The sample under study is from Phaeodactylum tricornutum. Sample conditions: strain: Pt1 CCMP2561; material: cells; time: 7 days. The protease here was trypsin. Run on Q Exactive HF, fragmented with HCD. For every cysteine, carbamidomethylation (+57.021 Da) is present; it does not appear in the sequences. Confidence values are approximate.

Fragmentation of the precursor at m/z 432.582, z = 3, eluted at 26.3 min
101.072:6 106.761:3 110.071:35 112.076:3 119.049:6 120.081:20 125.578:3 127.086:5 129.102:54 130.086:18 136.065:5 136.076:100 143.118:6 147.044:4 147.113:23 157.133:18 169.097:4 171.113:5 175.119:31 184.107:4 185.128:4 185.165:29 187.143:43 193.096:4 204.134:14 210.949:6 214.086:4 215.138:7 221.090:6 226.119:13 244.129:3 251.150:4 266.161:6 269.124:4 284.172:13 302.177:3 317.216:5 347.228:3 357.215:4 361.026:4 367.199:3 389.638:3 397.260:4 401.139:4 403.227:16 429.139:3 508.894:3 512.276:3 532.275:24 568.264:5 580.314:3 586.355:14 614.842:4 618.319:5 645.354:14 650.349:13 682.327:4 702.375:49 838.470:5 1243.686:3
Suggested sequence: TLDKLNVDIHK [99%]
Modified residues: none
Formula: C57H98N16O18
Intensity explained: 30%
Protein: ATP-dependent clp protease ATP-binding subunit (clpC, A0A6B9XNB8)
Species: Phaeodactylum tricornutum
Precursor neutral mass: 1294.724 Da
Labelled peaks:
| m/z | ion |
|---|---|
| 110.07 | immonium H |
| 129.10 | y1-H2O |
| 130.09 | y1-NH3 |
| 147.11 | y1 |
| 187.14 | a2 |
| 215.14 | b2 |
| 266.16 | y2-H2O |
| 284.17 | y2 |
| 357.22 | internal-LDK |
| 397.26 | y3 |
| 512.28 | y4 |
| 838.47 | y7 |